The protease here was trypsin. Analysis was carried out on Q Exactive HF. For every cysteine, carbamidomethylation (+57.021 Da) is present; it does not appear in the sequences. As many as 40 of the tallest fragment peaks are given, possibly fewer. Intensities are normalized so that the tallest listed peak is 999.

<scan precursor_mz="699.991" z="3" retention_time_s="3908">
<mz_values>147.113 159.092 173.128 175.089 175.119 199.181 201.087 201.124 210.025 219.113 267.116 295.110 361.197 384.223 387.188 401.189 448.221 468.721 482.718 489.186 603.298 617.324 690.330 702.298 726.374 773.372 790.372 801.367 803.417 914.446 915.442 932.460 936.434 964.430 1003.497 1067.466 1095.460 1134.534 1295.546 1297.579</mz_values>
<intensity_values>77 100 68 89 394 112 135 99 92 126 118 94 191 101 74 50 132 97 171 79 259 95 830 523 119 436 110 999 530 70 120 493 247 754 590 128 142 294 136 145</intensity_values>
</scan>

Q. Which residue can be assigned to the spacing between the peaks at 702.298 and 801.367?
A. For a gap of 99.069, the match is valine (V), with residue mass 99.068.

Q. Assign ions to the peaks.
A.
| m/z | ion |
|---|---|
| 159.092 | Imm-W |
| 173.128 | int LS-CO |
| 175.119 | y1 |
| 201.087 | int AE |
| 201.124 | int LS |
| 267.116 | int YM-CO |
| 295.110 | int YM |
| 361.197 | y2 |
| 401.189 | b8(2+) |
| 482.718 | b9(2+) |
| 489.186 | b4 |
| 603.298 | y4 |
| 690.330 | y5 |
| 702.298 | b7 |
| 773.372 | a8 |
| 801.367 | b8 |
| 803.417 | y6 |
| 914.446 | y7-H2O |
| 932.460 | y7 |
| 936.434 | a9 |
| 964.430 | b9 |
| 1003.497 | y8 |
| 1095.460 | b10 |
| 1134.534 | y9 |
| 1295.546 | b12 |

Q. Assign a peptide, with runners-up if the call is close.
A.
* CRGDVGGVYMAELSNQWR - confident

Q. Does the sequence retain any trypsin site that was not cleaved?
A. Missed after R2; count 1.

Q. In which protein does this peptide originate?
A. C3/C5 convertase (DPMN_149684, A0A9D4J5J2), residues 609 to 626.

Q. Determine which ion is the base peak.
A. Identity of m/z 801.367: b8 - the first 8 residues (CRGDVGGV), charge 1+.

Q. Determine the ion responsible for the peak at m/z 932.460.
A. Peak at m/z 932.460, assigned y7: the last 7 residues (ELSNQWR), charge 1+.